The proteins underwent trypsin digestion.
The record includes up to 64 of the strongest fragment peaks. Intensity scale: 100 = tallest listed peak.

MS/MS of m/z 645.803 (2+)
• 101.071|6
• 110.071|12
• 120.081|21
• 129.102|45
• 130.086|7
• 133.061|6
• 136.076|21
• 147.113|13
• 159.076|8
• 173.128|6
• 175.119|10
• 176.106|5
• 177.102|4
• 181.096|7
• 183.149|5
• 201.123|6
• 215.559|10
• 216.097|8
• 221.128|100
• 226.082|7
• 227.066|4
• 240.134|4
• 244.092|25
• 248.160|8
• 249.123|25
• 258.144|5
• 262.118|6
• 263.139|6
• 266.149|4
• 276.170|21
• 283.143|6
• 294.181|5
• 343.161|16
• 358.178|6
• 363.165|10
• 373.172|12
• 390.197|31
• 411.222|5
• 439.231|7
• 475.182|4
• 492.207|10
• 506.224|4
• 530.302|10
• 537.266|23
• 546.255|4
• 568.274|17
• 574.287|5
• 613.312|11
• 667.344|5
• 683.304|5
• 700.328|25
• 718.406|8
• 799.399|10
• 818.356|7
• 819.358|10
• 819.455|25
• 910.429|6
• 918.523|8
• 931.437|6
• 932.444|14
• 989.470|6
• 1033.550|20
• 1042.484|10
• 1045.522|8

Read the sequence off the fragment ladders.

Precursor m/z 645.803 at 2+ works out to 1289.591 Da neutral mass.

Series: y; read from: C-terminus; start: water plus a proton (19.018):
y1 133.061: +114.043 = N
y3 390.197: +257.136 = a gap consistent with A + W, or E + K, or R + T
y4 537.266: +147.069 = F
y5 700.328: +163.062 = Y
y6 799.399: +99.071 = V
y8 1042.484: +243.085 = a gap consistent with D + Q, or E + N, or G + W
Interval from the last y ion to the full peptide (MH+): 248.11 = a gap consistent with F + T

The b series is read from the N-terminus and starts from a proton (1.007):
b2 249.123: +248.116 = a gap consistent with F + T
b3 363.165: +114.042 = N
b4 492.207: +129.042 = E

So far the sequence reads [248.116]NEVYF[257.136]N, with masses in place of the unread parts.

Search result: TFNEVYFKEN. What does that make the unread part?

TF accounts for the 248.116 gap (calc. 248.116).
KE accounts for the 257.136 gap (calc. 257.138).
Total: 1289.593 Da calculated, 1289.591 Da from the precursor.

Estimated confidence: near certain, 99%
Peak assignments:
m/z 133.061: y1
m/z 390.197: y3
m/z 537.266: y4
m/z 700.328: y5
m/z 799.399: y6
m/z 1042.484: y8
m/z 249.123: b2
m/z 363.165: b3
m/z 492.207: b4
m/z 244.092: y2-H2O
m/z 373.172: y3-NH3
m/z 683.304: y5-NH3
m/z 910.429: y7-H2O
m/z 475.182: b4-NH3
m/z 221.128: a2
m/z 240.134: int. KE-H2O
m/z 258.144: int. KE
m/z 262.118: int. FN
m/z 263.139: int. VY
m/z 276.170: int. FK
m/z 343.161: int. NEV
m/z 439.231: int. YFK
m/z 506.224: int. NEVY
m/z 568.274: int. YFKE
m/z 120.081: imm(F)
m/z 136.076: imm(Y)